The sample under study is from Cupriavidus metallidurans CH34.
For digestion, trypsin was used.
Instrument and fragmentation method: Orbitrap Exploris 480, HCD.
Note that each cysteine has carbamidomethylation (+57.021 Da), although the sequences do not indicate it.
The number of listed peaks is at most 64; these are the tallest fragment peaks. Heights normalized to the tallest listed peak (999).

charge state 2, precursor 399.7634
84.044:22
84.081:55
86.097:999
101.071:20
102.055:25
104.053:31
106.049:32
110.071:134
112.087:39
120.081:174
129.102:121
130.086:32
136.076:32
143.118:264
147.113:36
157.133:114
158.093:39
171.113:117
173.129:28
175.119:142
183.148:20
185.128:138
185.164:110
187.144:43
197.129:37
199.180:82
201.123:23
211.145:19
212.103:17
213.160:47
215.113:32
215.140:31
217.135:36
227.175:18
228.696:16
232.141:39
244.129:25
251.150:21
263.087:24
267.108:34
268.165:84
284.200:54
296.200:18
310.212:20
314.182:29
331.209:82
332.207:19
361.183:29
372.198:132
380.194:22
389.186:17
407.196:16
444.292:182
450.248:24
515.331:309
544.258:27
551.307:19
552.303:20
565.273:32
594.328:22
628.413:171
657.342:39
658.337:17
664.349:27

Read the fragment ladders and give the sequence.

The precursor at m/z 399.7634 with charge 2+ has a neutral mass of 797.512 Da.

y ladder (C-terminus first), start = water + proton (19.018):
y1 175.119: +156.101 = R
y2 232.141: +57.022 = G
y3 331.209: +99.068 = V
y4 444.292: +113.083 = L/I
y5 515.331: +71.039 = A
y6 628.413: +113.082 = L/I
MH+ minus the last y ion: 170.11 = possibly A + V, or G + L/I

The b series is read from the N-terminus and starts from a proton (1.007):
b2 171.113: +170.106 = possibly A + V, or G + L/I
b3 284.200: +113.087 = L/I

These singly charged ions give only part of the sequence: {170.106}LALVGR. Each L may be isoleucine.

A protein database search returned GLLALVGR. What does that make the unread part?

The gap of 170.106 is GL, calculated 170.106.
Calculated mass 797.512 Da; observed 797.512 Da.

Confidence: high, 99%
Assigned peaks: 86.097 = imm(L/I) | 515.331 = y5 | 143.118 = a2 | 444.292 = y4 | 628.413 = y6 | 175.119 = y1 | 185.128 = int. LA | 171.113 = b2 | 157.133 = int. LA-CO | 185.164 = int. LV-CO | 331.209 = y3 | 199.180 = int. LL-CO | 284.200 = b3 | 213.160 = int. LV | 112.087 = imm(R-NH3) | 232.141 = y2 | 158.093 = y1-NH3 | 215.113 = y2-NH3 | 314.182 = y3-NH3 | 227.175 = int. LL